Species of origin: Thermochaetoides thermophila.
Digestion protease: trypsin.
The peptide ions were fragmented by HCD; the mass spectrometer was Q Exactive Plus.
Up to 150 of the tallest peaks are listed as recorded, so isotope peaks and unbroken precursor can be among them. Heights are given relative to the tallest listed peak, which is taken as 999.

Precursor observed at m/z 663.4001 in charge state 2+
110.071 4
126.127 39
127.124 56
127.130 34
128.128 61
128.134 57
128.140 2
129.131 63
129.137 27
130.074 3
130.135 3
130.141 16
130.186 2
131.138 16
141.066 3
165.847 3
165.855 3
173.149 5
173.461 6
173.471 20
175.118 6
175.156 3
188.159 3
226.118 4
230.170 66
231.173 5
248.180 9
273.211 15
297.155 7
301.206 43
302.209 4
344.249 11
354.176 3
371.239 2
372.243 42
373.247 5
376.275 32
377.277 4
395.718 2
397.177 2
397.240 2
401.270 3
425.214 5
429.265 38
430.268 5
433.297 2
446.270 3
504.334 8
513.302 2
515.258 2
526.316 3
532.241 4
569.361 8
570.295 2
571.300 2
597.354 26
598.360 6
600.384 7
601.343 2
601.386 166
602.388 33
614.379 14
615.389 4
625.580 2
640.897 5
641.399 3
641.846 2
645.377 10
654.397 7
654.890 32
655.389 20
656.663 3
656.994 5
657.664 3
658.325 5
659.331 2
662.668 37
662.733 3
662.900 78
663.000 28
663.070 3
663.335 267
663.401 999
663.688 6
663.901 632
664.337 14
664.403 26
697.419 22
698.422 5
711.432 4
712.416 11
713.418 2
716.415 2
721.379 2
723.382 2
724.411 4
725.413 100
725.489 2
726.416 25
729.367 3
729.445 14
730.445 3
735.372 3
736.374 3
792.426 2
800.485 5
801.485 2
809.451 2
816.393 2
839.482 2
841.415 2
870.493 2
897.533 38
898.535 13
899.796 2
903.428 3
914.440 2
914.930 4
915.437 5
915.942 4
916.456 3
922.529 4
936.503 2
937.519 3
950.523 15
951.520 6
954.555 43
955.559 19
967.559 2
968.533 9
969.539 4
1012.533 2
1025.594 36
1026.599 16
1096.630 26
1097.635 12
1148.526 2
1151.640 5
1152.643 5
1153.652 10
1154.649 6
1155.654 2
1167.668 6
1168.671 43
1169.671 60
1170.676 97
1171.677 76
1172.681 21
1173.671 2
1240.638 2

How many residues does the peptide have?
Length: 9 residues.

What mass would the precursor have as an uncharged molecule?
A neutral mass of 1324.786 Da follows from (m/z − 1.00728) × 2.

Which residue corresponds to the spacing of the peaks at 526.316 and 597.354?
A gap of 71.038 fits alanine (A), residue mass 71.037.

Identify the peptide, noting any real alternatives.
[TMT6plex]-AAGPAQPQK[TMT6plex] - high, 99%

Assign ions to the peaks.
126.13 -> reporter ion | 127.12 -> reporter ion | 127.13 -> reporter ion | 128.13 -> reporter ion | 128.13 -> reporter ion | 128.14 -> reporter ion | 129.13 -> reporter ion | 129.14 -> reporter ion | 130.14 -> reporter ion | 130.14 -> reporter ion | 131.14 -> reporter ion | 226.12 -> int. QP | 230.17 -> cleaved tag | 231.17 -> cleaved tag iso1 | 273.21 -> a1 | 297.16 -> int. PAQ | 301.21 -> b1 | 302.21 -> b1 iso1 | 344.25 -> a2 | 354.18 -> int. QPQ | 372.24 -> b2 | 373.25 -> b2 iso1 | 376.28 -> y1 | 377.28 -> y1 iso1 | 401.27 -> a3 | 425.21 -> int. AQPQ | 429.27 -> b3 | 430.27 -> b3 iso1 | 504.33 -> y2 | 513.30 -> y8++ | 526.32 -> b4 | 569.36 -> a5 | 597.35 -> b5 | 598.36 -> b5 iso1 | 601.39 -> y3 | 602.39 -> y3 iso1 | 654.40 -> prec-H2O++ | 654.89 -> prec-NH3++ | 655.39 -> prec-NH3++ iso1 | 663.40 -> prec++ | 663.90 -> prec++ iso1 | 664.40 -> prec++ iso2 | 697.42 -> a6 | 698.42 -> a6 iso1 | 711.43 -> y4-H2O | 712.42 -> y4-NH3 | 713.42 -> y4-NH3 iso1 | 725.41 -> b6 | 726.42 -> b6 iso1 | 729.45 -> y4 | 730.45 -> y4 iso1 | 800.49 -> y5 | 801.49 -> y5 iso1 | 897.53 -> y6 | 898.54 -> y6 iso1 | 922.53 -> a8 | 950.52 -> b8 | 951.52 -> b8 iso1 | 954.56 -> y7 | 955.56 -> y7 iso1 | 1025.59 -> y8 | 1026.60 -> y8 iso1

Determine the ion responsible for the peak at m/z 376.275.
The ion observed at m/z 376.275 is y1. It represents the last residue (K), charge 1+.

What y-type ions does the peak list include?
y1, y2, y3, y4, y5, y6, y7 and y8.

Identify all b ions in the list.
b1, b2, b3, b4, b5, b6 and b8.

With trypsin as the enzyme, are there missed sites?
None.